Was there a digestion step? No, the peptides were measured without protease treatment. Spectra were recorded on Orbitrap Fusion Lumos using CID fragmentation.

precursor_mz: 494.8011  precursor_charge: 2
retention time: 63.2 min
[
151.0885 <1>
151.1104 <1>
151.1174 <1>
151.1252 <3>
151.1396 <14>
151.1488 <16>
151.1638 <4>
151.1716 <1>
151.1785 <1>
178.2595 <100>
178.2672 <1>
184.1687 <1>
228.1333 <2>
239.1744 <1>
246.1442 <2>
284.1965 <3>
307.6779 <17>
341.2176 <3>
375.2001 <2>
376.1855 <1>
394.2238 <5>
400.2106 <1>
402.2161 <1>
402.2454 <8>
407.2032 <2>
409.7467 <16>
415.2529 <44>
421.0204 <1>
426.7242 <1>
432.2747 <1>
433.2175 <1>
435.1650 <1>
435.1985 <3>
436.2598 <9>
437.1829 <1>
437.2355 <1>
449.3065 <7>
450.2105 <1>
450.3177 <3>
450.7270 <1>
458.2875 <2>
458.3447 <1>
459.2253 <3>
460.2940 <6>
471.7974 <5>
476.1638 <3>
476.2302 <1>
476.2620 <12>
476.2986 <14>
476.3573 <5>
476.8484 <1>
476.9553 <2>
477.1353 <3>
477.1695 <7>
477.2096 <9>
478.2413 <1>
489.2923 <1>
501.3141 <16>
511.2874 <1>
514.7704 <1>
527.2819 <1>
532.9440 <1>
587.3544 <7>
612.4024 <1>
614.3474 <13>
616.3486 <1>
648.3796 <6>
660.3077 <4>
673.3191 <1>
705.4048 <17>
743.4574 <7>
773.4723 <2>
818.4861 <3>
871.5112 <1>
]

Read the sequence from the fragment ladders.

Precursor (2+) at m/z 494.8011: neutral mass 987.588 Da.

y ladder, read from the C-terminal end, beginning with water plus a proton (19.018):
y2 246.1442: +227.1264 = a gap consistent with A + R, or L/I + N, or Q + V
y3 402.2454: +156.1012 = R
y4 501.3141: +99.0687 = V
y5 648.3796: +147.0655 = F
y6 705.4048: +57.0252 = G
y7 818.4861: +113.0813 = L/I
Going from the last y ion to the whole peptide (MH+): 170.11 = a gap consistent with A + V, or G + L/I

b ions in order from the N-terminus, measured from a proton (1.007):
b? 284.1965: +283.1892 = residues not identified by this step
b? 341.2176: +57.0211 = G
b? 587.3544: +246.1368 = a gap consistent with F + V
b? 743.4574: +156.1030 = R
b? 871.5112: +128.0538 = Q
MH+ - H2O - last b ion: 99.07 = V

Combined: [gap 170.11]LGFVRQV. These steps give only the mass of each gap. Mass does not tell L from I, so L stands for either.

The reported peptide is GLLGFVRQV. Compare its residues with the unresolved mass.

- GL: calculated 170.106, observed 170.11
Total: 987.587 Da calculated, 987.588 Da from the precursor.

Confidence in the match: almost certain
Annotated peaks: 228.1333 [y2-H2O], 246.1442 [y2], 284.1965 [b3], 341.2176 [b4], 402.2454 [y3], 409.7467 [y7²⁺], 436.2598 [b8²⁺], 501.3141 [y4], 587.3544 [b6], 648.3796 [y5], 705.4048 [y6], 743.4574 [b7], 818.4861 [y7], 871.5112 [b8]